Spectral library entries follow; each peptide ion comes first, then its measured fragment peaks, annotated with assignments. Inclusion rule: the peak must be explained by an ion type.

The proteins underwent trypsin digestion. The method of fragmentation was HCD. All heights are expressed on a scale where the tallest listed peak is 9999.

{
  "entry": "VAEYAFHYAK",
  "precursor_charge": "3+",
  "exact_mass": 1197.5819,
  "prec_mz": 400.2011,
  "mz": [110.072,120.081,129.103,130.087,136.076,143.119,147.113,171.113,201.124,218.151,333.174,356.174,364.151,368.694,381.213,448.198,505.744,518.275,665.340,736.379,899.447],
  "intensity": [2768,2561,2319,1719,9999,3664,2741,1853,331,1199,407,1950,631,353,1853,921,798,2087,1853,2202,1688],
  "assignment": ["imm(H)","imm(F)","y1-H2O+","y1-NH3+","imm(Y)","a2+","y1+","b2+","y2-NH3+","y2+","y5++","int. AFH","int. AEY","y6++","y3+","int. FHY","y8-H2O++","y4+","y5+","y6+","y7+"]
}
Match probability: 0.99